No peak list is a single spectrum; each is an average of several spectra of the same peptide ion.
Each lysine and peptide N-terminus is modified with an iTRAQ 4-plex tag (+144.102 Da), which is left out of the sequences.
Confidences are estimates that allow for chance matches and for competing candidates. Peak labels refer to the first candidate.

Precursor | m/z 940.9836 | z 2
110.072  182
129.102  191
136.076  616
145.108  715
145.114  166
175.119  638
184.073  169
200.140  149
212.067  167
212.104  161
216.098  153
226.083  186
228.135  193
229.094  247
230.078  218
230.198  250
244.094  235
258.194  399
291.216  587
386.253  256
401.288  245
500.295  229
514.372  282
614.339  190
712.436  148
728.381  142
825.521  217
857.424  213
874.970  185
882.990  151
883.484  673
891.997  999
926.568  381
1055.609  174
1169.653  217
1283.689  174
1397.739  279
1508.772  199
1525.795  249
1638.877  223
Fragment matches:
175.12,y1 +R
401.29,y3 +LI
514.37,y4 +I
258.19,b1 +I
386.25,b2 +Q
500.30,b3 +N
614.34,b4 +N
728.38,b5 +N
857.42,b6 +E
712.44,y6-H3PO4
825.52,y7-H3PO4
926.57,y8-H3PO4
1055.61,y9-H3PO4
1169.65,y10-H3PO4
1283.69,y11-H3PO4
1397.74,y12-H3PO4
1525.80,y13-H3PO4
230.20,a1
892.00,prec-H3PO4^2
216.10,internal-NE-CO
226.08,internal-NE-H2O
229.09,internal-NN
244.09,internal-NE
145.11,cleaved tag
What it could be:
1) IQNNNETLS[+79.9663]EILIR | 98%
PTMs: phosphorylation on S9 | Formula: C74[13C]3H134N22[15N]O29P | Monoisotopic mass: 1879.9526 Da | Share of listed intensity explained: 63% | Order not shown by the fragments: T7-E10

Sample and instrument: This one is from Plasmodium falciparum. Frag. method: HCD.